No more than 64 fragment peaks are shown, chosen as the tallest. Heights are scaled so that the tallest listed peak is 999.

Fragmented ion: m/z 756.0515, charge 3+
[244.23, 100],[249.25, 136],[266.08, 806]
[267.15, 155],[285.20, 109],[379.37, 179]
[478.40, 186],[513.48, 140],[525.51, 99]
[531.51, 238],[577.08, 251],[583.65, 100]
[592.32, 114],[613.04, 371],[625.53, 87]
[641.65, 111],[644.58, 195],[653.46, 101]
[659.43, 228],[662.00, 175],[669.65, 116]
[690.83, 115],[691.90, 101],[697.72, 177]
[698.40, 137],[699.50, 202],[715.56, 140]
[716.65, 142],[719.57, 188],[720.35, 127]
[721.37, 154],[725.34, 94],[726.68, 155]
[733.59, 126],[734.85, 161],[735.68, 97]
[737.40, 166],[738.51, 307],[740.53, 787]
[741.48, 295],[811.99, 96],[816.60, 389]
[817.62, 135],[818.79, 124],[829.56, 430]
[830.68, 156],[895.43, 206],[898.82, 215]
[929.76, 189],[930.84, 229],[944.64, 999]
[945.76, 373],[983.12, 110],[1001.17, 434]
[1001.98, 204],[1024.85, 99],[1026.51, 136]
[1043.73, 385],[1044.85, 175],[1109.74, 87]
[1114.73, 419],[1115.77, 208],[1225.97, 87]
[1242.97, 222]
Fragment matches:
  531.51 y4
  659.43 y5 +Q
  829.56 y7 +GL
  944.64 y8 +D
  1043.73 y9 +V
  1114.73 y10 +A
  690.83 y12^2 +HQ
  1001.17 y17^2
  379.37 b3 +AH(+57.02)L
  478.40 b4 +V
  625.53 b5 +F
  740.53 b6 +D
  577.08 b9^2 +FHQ
  662.00 b11^2 +AV
  719.57 b12^2 +D
  741.48 b6 M+1
  830.68 y7 M+1
  945.76 y8 M+1
  1044.85 y9 M+1
  1115.77 y10 M+1
What it could be:
* AH(+57.02)LVFDFHQAVDGLQEVQR 0.40
* (+57.02)-AHLVFDFHQAVDGLQEVQR 0.30

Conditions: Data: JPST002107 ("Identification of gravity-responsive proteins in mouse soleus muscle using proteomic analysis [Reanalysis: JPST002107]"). The sample was prepared from Mus musculus. The sample: strain: C57BL/6J; material: soleus muscle; treatment: spaceflight. Cleaved with trypsin. The instrument in this experiment was LTQ Orbitrap Elite. Fragments were measured at unit resolution, so match them within 0.5 m/z.